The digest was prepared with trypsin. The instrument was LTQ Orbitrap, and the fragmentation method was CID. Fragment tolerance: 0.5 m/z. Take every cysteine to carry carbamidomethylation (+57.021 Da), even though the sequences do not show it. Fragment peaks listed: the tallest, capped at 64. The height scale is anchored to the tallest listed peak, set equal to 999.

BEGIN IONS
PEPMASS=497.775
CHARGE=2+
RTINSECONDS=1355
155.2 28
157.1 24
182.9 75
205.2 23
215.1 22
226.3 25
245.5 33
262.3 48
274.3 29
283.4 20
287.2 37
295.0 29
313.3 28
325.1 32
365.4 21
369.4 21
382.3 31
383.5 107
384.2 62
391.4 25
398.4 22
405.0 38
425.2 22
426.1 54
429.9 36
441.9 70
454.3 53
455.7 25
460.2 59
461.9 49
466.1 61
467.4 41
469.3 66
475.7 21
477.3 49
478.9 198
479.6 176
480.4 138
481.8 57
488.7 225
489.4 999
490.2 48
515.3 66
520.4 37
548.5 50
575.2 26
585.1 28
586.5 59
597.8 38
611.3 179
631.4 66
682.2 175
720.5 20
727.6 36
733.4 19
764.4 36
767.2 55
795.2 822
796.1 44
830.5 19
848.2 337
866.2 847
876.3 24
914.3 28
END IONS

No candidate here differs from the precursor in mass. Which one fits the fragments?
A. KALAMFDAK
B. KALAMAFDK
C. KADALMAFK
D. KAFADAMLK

The answer is B.

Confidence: 99%
What each peak is: 262.3 = y2, 611.3 = y5, 682.2 = y6, 795.2 = y7, 866.2 = y8, 313.3 = b3, 515.3 = b5, 733.4 = b7, 848.2 = b8, 830.5 = b8-H2O, 488.7 = prec-H2O++, 796.1 = y7 isotope